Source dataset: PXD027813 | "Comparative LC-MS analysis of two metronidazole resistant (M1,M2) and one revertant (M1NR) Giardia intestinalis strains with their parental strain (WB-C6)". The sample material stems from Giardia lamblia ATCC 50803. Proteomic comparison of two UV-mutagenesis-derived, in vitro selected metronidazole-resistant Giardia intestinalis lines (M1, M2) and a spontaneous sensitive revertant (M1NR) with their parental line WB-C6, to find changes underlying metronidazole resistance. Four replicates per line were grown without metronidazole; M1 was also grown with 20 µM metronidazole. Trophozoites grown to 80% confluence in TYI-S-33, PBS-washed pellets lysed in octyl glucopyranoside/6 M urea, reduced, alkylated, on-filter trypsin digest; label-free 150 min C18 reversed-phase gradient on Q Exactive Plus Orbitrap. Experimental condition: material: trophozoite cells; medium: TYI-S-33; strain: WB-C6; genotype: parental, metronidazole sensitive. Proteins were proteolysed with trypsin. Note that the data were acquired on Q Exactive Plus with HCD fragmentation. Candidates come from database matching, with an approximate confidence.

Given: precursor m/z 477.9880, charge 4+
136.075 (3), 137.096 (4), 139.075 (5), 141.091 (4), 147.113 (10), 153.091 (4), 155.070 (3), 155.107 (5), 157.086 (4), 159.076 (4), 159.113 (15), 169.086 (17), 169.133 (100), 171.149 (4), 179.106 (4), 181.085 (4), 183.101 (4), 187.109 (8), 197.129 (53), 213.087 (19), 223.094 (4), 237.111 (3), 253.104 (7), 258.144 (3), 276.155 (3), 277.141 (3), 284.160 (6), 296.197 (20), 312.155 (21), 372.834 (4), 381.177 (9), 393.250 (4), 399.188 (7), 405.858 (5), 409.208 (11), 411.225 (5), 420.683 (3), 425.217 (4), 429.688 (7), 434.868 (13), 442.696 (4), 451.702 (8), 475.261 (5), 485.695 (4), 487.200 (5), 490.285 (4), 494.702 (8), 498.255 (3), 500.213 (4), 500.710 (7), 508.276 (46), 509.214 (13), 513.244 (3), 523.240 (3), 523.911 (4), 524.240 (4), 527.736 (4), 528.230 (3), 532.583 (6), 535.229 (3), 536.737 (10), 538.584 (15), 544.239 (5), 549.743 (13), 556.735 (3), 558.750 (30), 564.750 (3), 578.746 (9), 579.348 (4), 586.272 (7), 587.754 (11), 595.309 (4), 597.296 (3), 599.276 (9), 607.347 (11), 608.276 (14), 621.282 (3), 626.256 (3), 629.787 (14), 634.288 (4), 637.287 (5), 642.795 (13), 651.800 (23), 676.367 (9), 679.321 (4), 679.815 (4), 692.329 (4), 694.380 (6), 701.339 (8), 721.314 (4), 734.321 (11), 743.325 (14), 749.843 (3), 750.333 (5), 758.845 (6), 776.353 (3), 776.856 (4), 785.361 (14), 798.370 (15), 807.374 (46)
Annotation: {"y1": 147.113, "y2": 276.155, "y4": 490.285, "y8 2+": 509.214, "y9 2+": 558.750, "y10 2+": 608.276, "y11 2+": 651.800, "y12 2+": 701.339, "y13 2+": 758.845, "y14 2+": 807.374, "b2": 197.129, "b3": 296.197, "b4": 393.250, "b5": 508.276, "b6": 607.347, "b7": 694.380, "y2-H2O": 258.144, "y8-H2O 2+": 500.213, "y9-H2O 2+": 549.743, "y10-H2O 2+": 599.276, "y11-H2O 2+": 642.795, "y12-H2O 2+": 692.329, "y13-H2O 2+": 749.843, "y13-NH3 2+": 750.333, "y14-H2O 2+": 798.370, "b7-H2O": 676.367, "a2": 169.133, "a6": 579.348, "internal VS-CO": 159.113, "internal VS": 187.109, "internal PD": 213.087, "internal VPD": 312.155, "internal PDVS": 399.188, "internal PVPD": 409.208, "internal VPDV": 411.225, "internal PDVSV": 498.255, "internal PVPDVS": 595.309}
Matches:
1. VPVPDVSVVDLTC(+57.02)TLEK with a calcium ion in place of two protons (+37.947 Da); the site is not settled, 90%